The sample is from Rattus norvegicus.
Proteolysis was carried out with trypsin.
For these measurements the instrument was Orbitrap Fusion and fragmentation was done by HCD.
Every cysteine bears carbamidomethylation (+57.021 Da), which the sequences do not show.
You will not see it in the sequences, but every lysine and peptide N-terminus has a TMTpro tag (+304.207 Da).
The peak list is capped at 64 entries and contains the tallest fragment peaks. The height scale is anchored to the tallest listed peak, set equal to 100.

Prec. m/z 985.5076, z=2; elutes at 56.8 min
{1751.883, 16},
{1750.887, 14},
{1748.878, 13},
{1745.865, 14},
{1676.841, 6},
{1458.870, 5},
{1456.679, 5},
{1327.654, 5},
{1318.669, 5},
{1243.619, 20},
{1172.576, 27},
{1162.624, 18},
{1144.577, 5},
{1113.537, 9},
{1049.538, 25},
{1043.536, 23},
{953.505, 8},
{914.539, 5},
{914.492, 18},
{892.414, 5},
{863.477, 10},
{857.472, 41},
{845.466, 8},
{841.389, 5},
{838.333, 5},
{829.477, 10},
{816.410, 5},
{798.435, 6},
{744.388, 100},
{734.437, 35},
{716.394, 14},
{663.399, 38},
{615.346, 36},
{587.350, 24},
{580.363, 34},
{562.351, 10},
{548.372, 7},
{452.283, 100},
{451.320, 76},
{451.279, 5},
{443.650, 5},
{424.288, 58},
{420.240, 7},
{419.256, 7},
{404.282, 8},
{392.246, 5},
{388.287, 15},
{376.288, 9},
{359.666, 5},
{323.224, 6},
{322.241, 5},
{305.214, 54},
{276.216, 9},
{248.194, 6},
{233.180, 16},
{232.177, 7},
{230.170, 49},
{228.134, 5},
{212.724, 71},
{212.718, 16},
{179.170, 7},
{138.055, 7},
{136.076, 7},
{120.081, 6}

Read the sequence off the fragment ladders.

The neutral mass calculated from the precursor m/z 985.5076 and charge 2+ is 1969.001 Da.

y ladder from the C-terminus, baseline water + proton = 19.018:
y1 451.320: +432.302 = K(+304.21)
y2 580.363: +129.043 = E
y4 798.435: +218.072 = tentatively A + M(+15.99), or M + S, order unknown
y(n) 1113.537: +315.102 = tentatively E + W, order unknown
Subtract the last y ion from the whole peptide (MH+): 856.47 = a gap, left open

Series: b; read from: N-terminus; start: a proton (1.007):
b1 452.283: +451.276 = F with the terminal +304.21
b2 615.346: +163.063 = Y
b3 744.388: +129.042 = E
b4 857.472: +113.084 = L/I
b5 914.492: +57.020 = G
b6 1043.536: +129.044 = E
b7 1172.576: +129.040 = E
b8 1243.619: +71.043 = A
Step from the final b ion to the whole peptide (MH+ - H2O): 708.38 = a gap, left open

Given the precursor mass, the b ion at 1243.619 and the y ion at 580.363 break bonds that are 147.03 apart: M(+15.99)

This spectrum was matched to FYELGEEAM[Oxidation]EK, which has a computed mass of 1969.000 Da. These steps cannot tell L from I.

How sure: 99%
Marked peaks: 120.081 immonium F; 136.076 immonium Y; 305.214 whole tag; 424.288 a1; 451.320 y1; 452.283 b1; 562.351 y2-18; 580.363 y2; 587.350 a2; 615.346 b2; 663.399 y3-64; 716.394 a3; 734.437 y4-64; 744.388 b3; 798.435 y4; 829.477 a4; 857.472 b4; 863.477 y5-64; 914.492 b5; 953.505 prec-64(2+); 1043.536 b6; 1049.538 y7-64; 1113.537 y7; 1144.577 a7; 1162.624 y8-64; 1172.576 b7; 1243.619 b8